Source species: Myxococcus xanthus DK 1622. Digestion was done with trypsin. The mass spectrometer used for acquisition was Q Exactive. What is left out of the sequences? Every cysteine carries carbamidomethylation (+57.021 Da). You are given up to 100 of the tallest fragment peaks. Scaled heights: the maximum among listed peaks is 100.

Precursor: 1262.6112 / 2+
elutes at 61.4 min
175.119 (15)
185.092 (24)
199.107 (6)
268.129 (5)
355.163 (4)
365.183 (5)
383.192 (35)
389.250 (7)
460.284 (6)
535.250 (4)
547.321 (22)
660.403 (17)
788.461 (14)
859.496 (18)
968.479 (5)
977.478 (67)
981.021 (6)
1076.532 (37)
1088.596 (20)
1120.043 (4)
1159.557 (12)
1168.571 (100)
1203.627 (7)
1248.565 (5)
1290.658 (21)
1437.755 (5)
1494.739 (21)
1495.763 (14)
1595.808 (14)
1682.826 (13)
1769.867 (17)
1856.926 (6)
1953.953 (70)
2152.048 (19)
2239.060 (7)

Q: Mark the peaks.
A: {"y1 +R": 175.119, "y3 +TL": 389.250, "y4 +A": 460.284, "y5 +S": 547.321, "y6 +L": 660.403, "y7 +Q": 788.461, "y8 +A": 859.496, "y10 +TQ": 1088.596, "y11 +D": 1203.627, "y12 +S": 1290.658, "y13 +F": 1437.755, "y14 +G": 1494.739, "y15 +T": 1595.808, "y16 +S": 1682.826, "y17 +S": 1769.867, "y18 +S": 1856.926, "y19 +P": 1953.953, "y19^2": 977.478, "y21 +PT": 2152.048, "y21^2": 1076.532, "y22 +S": 2239.060, "y22^2": 1120.043, "y23^2 +P": 1168.571, "y19-H2O^2": 968.479, "y23-H2O^2": 1159.557, "b3-H2O": 268.129, "b4-H2O": 355.163, "internal-PS": 185.092, "internal-TP": 199.107, "internal-TPSP": 383.192}

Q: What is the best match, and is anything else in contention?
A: STPSPTPSSSTGFSDTQAQLSATLR (prob. 0.99)